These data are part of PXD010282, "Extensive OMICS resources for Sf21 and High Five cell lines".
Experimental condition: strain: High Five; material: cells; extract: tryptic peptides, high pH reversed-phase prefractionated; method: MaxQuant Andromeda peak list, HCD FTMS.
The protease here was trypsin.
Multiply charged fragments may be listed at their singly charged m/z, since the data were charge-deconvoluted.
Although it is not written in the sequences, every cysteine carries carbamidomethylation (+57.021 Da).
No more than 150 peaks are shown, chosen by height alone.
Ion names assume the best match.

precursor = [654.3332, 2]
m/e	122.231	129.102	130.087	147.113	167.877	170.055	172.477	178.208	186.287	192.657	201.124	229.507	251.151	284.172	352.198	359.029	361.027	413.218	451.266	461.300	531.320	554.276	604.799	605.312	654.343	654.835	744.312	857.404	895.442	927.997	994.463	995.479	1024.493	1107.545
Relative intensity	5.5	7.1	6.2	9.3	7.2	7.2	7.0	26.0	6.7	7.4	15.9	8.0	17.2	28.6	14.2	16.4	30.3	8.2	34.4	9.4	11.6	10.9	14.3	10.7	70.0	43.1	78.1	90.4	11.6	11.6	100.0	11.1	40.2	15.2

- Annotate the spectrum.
  994.463 (y8), 857.404 (y7), 744.312 (y6), 1024.493 (b9), 451.266 (b4), 284.172 (y2), 251.151 (int(LH)), 201.124 (b2), 1107.545 (y9), 604.799 (y10^2+), 352.198 (int(TLH)), 895.442 (b8), 554.276 (y9^2+), 147.113 (y1), 413.218 (y3), 129.102 (y1-H2O), 130.087 (y1-NH3)

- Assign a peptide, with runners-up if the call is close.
  VTLHISEDEHK
Probability correct: 99%

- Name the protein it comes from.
  Uncharacterized protein LOC113494730 (LOC113494730, A0A7E5VL01, Trichoplusia ni), residues 81 to 91.

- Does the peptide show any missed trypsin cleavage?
  It has none.

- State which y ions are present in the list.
  y1, y2, y3, y6, y7, y8, y9 and y10.